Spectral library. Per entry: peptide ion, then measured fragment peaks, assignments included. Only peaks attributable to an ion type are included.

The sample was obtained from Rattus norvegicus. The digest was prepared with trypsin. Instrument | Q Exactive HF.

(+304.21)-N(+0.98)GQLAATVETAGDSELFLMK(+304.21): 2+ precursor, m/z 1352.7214
120.081 14 immonium F
305.214 151 cleaved tag
330.166 16 internal TVE
420.241 999 b1
451.320 483 y1
477.262 63 b2
577.326 52 a3
582.360 432 y2
605.321 218 b3
690.410 110 a4
695.444 388 y3
718.405 341 b4
761.448 52 a5
789.442 480 b5
832.484 34 a6
842.513 358 y4
860.479 400 b6
933.530 24 a7
943.516 148 b7-H2O
955.597 210 y5
961.527 278 b7
1032.600 33 a8
1042.584 197 b8-H2O
1060.595 228 b8
1084.640 68 y6
1153.657 15 y7-H2O
1161.645 22 a9
1171.673 321 y7
1189.638 294 b9
1272.677 56 b10-H2O
1286.703 59 y8
1290.686 141 b10
1325.708 21 y9-H2O
1343.712 56 y9
1361.725 101 b11
1418.743 38 b12
1497.792 16 y11-H2O
1515.804 156 y11
1533.771 158 b13
1620.802 23 b14
1626.839 39 y12-H2O
1644.847 153 y12
1731.837 34 b15-H2O
1743.915 77 y13
1749.847 87 b15
1826.946 16 y14-H2O
1844.960 95 y14
1862.931 64 b16
1915.999 68 y15
2123.086 27 b18
Reliability: 99%